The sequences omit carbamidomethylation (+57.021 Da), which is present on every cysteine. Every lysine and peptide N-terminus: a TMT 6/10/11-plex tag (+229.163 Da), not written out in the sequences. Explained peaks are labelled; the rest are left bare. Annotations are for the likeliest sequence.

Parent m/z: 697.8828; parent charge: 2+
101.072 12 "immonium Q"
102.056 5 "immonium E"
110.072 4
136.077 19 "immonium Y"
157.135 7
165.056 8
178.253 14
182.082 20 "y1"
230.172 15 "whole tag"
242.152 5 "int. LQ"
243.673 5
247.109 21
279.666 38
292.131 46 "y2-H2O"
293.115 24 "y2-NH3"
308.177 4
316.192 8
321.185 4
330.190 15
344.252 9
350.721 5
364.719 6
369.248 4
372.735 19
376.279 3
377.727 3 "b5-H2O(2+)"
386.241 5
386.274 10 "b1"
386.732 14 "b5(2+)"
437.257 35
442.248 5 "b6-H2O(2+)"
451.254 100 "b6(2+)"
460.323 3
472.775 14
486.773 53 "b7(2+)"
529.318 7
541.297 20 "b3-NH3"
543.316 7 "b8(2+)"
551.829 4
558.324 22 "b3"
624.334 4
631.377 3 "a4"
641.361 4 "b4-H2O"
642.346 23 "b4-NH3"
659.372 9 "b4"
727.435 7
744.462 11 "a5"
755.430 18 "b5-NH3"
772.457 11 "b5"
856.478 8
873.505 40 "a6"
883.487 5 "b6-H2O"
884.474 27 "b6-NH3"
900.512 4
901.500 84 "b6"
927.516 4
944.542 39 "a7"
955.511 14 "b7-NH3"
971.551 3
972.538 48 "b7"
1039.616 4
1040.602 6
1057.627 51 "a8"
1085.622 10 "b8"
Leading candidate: RGDTLEALQY
Estimated probability: 0.99
Theoretical neutral mass: 1393.7404 Da
Precursor mass error: +7.6 ppm
Intensity explained: 73%
Protein match: RNA-binding protein KhpB (khpB, B8G0L4)
Position in protein: 107-116
Observed mass: 1393.751 Da
Residues the ladder does not order: G2-D3

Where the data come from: Species: Desulfitobacterium hafniense DCB-2. The sample: strain: DCB-2; material: cells; extract: OFF-Gel peptide fraction; fraction: 01. The peptides come from proteins digested with trypsin. Instrument: Orbitrap Fusion Lumos; fragmentation: HCD.